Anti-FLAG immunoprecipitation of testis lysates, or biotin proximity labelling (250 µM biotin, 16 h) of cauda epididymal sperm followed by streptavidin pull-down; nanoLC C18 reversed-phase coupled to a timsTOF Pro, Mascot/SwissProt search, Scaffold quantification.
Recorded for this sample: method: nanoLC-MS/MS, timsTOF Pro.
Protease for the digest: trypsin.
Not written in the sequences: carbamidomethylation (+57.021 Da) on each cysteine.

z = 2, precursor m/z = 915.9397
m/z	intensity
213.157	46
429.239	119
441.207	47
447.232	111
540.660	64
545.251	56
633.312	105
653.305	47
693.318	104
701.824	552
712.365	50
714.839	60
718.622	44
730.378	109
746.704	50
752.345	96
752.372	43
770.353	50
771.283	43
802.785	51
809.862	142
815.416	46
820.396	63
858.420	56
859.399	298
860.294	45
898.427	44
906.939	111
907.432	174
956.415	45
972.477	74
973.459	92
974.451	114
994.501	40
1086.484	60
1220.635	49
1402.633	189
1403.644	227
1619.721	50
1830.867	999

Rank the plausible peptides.
IVDTPGFQNPEWGGSAR, 0.99

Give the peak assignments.
213.157 b2, 429.239 b4, 447.232 y5, 633.312 y6, 653.305 y12 2+, 693.318 y13-NH3 2+, 701.824 y13 2+, 712.365 b7-H2O, 730.378 b7, 752.345 y14 2+, 809.862 y15 2+, 858.420 b8, 859.399 y8, 906.939 parent-H2O 2+, 907.432 parent-NH3 2+, 956.415 y9-NH3, 972.477 b9, 973.459 y9, 1402.633 y13, 1403.644 y13 isotope, 1830.867 parent

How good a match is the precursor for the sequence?
From the calculated m/z, 915.9421, an error of -2.6 ppm follows.

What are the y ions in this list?
y5, y6, y8, y9, y12, y13, y14 and y15.

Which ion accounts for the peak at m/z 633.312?
You are looking at y6 at m/z 633.312, which corresponds to the last 6 residues (WGGSAR), charge 1+.

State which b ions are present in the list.
b2, b4, b7, b8 and b9.